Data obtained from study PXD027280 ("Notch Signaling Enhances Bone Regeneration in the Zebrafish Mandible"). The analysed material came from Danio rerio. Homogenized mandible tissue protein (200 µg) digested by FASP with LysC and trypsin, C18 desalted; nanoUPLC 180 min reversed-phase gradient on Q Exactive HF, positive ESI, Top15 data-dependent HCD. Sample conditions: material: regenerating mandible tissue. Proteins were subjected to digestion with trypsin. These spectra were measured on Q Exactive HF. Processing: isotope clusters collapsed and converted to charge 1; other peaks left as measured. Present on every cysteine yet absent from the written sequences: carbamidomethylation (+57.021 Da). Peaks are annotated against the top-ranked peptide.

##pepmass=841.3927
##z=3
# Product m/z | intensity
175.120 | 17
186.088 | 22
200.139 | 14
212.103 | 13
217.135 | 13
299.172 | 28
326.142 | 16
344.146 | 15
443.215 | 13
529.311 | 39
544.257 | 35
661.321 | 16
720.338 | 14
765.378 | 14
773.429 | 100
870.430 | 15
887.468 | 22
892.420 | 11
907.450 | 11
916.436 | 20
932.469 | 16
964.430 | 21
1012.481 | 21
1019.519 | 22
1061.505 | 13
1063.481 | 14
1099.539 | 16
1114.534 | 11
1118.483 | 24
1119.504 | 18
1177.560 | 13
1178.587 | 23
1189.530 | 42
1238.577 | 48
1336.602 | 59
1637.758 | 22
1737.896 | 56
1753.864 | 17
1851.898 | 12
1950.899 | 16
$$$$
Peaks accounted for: [(544.257, "y4"), (916.436, "y7 +SWV"), (1118.483, "y9 +SD"), (1189.530, "y10 +A"), (1336.602, "y11 +F")]
Putative peptide: GGQSSGVLAQDSVFASDSWVHMEK (very likely)
Molecular formula: C108H164N30O38S
Matched intensity: 19%
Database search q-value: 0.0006
Source protein: Caspase b (caspb, Q504J1)
Taxon: Danio rerio
Neutral mass: 2521.156 Da